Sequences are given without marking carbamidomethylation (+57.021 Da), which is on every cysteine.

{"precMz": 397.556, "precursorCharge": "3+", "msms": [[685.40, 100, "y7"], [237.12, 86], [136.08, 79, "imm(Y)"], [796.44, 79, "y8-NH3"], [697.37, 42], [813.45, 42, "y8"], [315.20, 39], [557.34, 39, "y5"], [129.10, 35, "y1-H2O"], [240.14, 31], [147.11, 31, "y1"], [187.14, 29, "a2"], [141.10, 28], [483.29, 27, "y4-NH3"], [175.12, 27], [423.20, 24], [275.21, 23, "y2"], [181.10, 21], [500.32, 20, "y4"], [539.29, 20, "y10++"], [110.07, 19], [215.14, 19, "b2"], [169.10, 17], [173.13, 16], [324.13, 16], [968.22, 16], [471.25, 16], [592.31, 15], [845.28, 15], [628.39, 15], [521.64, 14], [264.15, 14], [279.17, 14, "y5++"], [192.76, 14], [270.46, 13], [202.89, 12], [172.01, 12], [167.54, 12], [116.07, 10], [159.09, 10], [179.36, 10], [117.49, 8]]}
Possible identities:
1. ITYQGAGPQKK | 99%
Formula: C53H87N15O16
Matched intensity: 49%
Bond coverage: 8 of 10
Protein match: Protein ref(2)P (ref(2)P, P14199)
Position in protein: 8-18
Taxon: Drosophila melanogaster
Measured neutral mass: 1189.646 Da

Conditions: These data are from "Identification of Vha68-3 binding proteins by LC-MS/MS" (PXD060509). Taxonomy: Drosophila melanogaster. HA-tag immunoprecipitation from transfected S2 cells; SDS-PAGE, in-gel trypsin digestion, StageTip desalting; Easy-nLC 1200 C18 nanoLC, Orbitrap Fusion Lumos DDA with HCD; label-free quantification. Conditions of this sample: strain: S2 cell line; material: cells; extract: anti-HA immunoprecipitate, in-gel digest. Protease for the digest: trypsin. Spectra were acquired on Orbitrap Fusion Lumos. Peaks come from MaxQuant's processed lists, in which most multiply charged fragments are given as 1+.